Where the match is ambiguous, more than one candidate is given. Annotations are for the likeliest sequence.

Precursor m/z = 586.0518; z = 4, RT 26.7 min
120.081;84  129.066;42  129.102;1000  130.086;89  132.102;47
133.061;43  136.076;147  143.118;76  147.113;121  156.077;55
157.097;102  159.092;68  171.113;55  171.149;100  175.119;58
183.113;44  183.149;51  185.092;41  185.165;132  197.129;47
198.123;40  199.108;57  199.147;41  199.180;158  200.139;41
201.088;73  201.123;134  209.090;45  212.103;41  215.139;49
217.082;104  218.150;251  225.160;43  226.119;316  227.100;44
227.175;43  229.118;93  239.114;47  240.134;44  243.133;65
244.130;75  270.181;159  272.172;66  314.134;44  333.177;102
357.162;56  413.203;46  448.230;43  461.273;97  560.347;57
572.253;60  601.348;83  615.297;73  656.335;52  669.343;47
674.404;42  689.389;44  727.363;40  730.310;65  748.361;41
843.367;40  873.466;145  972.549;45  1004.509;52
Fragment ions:
147.11	y1 +K
218.15	y2 +A
333.18	y3 +D
461.27	y4 +K
560.35	y5 +V
689.39	y6 +E
873.47	y8 +PS
1004.51	y9 +M
727.36	y13++
157.10	b2 +GV
270.18	b3 +I
669.34	b12++
130.09	y1-NH3
200.14	y2-H2O
201.12	y2-NH3
129.10	a2
185.09	internal-PS
198.12	internal-PQ-CO
199.18	internal-II-CO
217.08	internal-SE
226.12	internal-PQ
227.18	internal-II
229.12	internal-ID
244.13	internal-DK
314.13	internal-PSE
357.16	internal-PQM
413.20	internal-PSEV
120.08	imm(F)
Likeliest peptide: GVIIDKDFSHPQMPSEVKDAK
Certainty: 99%
Other possibilities: none
Calculated monoisotopic mass: 2340.1784 Da
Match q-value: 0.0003
Order not fixed by the main ion series: G1-V2, I4-F8, S9-Q12, P14-S15

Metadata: Live conidia washed in ammonium bicarbonate, shaved with trypsin for 5 min, filtered and dried; secreted proteins purified by C4 SPE and digested. Nano-RSLC C18 reversed-phase, Q Exactive Plus/HF, positive mode, Top10 DDA with HCD. Conditions of this sample: organism: Alternaria alternata; material: resting conidia. The protease used was trypsin.